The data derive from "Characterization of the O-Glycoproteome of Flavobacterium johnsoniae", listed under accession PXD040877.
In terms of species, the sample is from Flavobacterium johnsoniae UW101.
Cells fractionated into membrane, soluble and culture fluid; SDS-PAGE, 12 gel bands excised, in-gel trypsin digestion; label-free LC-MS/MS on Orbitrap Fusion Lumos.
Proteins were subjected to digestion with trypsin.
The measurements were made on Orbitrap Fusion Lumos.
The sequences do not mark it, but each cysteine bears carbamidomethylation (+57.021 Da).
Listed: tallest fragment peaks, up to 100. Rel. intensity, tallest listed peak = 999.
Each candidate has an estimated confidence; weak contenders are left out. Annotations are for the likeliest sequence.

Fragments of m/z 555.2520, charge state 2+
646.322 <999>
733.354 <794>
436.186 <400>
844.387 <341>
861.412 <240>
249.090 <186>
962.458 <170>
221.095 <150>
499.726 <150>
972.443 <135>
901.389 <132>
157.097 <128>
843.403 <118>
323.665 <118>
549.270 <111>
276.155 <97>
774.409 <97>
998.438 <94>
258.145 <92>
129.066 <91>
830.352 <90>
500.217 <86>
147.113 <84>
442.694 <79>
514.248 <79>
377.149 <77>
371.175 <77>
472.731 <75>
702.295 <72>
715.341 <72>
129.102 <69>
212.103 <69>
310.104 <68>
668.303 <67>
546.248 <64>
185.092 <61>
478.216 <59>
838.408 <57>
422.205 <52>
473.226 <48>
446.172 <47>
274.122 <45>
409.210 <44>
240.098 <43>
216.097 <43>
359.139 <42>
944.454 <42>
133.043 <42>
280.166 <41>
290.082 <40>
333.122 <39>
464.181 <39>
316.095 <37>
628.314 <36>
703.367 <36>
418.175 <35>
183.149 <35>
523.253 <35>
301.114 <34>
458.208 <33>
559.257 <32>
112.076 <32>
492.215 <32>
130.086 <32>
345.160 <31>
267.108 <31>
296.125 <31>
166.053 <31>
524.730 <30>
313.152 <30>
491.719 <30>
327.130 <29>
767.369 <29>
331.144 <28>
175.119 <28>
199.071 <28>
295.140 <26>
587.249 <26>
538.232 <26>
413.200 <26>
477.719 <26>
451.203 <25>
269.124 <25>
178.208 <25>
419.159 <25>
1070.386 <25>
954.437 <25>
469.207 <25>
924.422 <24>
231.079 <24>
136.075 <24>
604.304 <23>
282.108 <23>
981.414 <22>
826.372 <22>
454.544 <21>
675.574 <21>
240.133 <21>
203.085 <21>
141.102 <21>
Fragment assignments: 646.32 (y(5)), 733.35 (y(6)), 436.19 (y(3)), 844.39 (y(7)-NH3), 861.41 (y(7)), 249.09 (b(2)), 962.46 (y(8)), 221.10 (a(2)), 843.40 (y(7)-H2O), 323.67 (y(5)^2), 549.27 (y(4)), 276.16 (y(2)), 258.15 (y(2)-H2O), 500.22 (internal PLCE), 147.11 (y(1)), 377.15 (b(3)), 371.18 (internal PLC), 472.73 (y(8)-H2O^2), 715.34 (y(6)-H2O), 129.10 (y(1)-H2O), 546.25 (prec-H2O^2), 185.09 (b(2)-CH4SO), 422.21 (y(7)-H2O^2), 446.17 (b(4)-H2O), 274.12 (internal LC), 216.10 (internal QS), 359.14 (b(3)-H2O), 944.45 (y(8)-H2O), 133.04 (C(cam) immonium), 290.08 (internal CE), 464.18 (b(4)), 628.31 (y(5)-H2O), 418.18 (y(3)-H2O), 523.25 (prec-CH4SO^2), 458.21 (internal SPLC), 130.09 (y(1)-NH3), 313.15 (b(3)-CH4SO), 419.16 (y(3)-NH3), 231.08 (b(2)-H2O)
Peptide: M[Oxidation]TQSPLCEK
Posterior probability: 99%
Elemental formula: C44H76N12O17S2
Monoisotopic mass: 1108.4893 Da
Precursor mass error: +0.1 ppm
Share of listed intensity explained: 65%
Bonds covered: 8 of 8
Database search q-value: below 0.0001